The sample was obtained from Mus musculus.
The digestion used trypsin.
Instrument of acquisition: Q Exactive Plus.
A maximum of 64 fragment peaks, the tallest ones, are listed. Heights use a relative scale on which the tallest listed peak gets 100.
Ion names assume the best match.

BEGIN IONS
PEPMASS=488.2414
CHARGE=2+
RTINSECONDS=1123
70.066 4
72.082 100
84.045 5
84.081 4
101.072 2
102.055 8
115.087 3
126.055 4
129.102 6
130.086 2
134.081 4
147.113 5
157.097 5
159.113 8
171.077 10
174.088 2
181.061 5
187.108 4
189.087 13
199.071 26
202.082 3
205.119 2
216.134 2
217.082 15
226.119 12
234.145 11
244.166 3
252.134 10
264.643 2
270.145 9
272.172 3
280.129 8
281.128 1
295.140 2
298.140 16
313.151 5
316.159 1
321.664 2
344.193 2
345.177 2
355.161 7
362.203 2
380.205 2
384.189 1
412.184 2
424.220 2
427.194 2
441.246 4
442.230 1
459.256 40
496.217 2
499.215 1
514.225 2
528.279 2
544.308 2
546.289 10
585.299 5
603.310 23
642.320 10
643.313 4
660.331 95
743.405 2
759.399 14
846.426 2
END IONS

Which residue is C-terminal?
Residue: lysine (K).

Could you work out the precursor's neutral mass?
In daltons, 974.468, from (m/z − 1.00728) × 2.

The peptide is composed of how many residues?
Number of residues: 10.

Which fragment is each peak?
* 72.08 = immonium V
* 660.33 = y7+
* 459.26 = y4+
* 199.07 = b2-H2O+
* 603.31 = y6+
* 298.14 = b3-H2O+
* 217.08 = b2+
* 759.40 = y8+
* 189.09 = a2+
* 226.12 = int(PQ)
* 234.15 = y2+
* 546.29 = y5+
* 642.32 = y7-H2O+
* 102.06 = a1+
* 159.11 = int(SV-CO)
* 355.16 = b4-H2O+
* 129.10 = y1-H2O+
* 313.15 = int(SPQ)
* 147.11 = y1+
* 84.05 = immonium E-H2O
* 157.10 = int(VG)
* 585.30 = y6-H2O+
* 70.07 = immonium P
* 84.08 = immonium K-NH3
* 441.25 = y4-H2O+
* 187.11 = int(SV)
* 202.08 = int(GGS)
* 264.64 = y5-H2O++
* 101.07 = immonium Q
* 130.09 = y1-NH3+
* 345.18 = y3-NH3+
* 412.18 = b5-H2O+
* 362.20 = y3+
* 295.14 = int(SPQ-H2O)
* 216.13 = y2-H2O+
* 380.21 = y8++
* 846.43 = y9+
* 321.66 = y7-H2O++
* 344.19 = y3-H2O+
* 528.28 = y5-H2O+
* 442.23 = y4-NH3+
* 499.22 = b6-H2O+

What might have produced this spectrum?
ESVGGSPQSK [0.99]

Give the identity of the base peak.
The ion immonium V accounts for m/z 72.082: the immonium ion of valine.

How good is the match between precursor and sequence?
Since the calculated m/z is 488.2407, the error works out to +1.4 ppm.

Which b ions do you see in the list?
b2.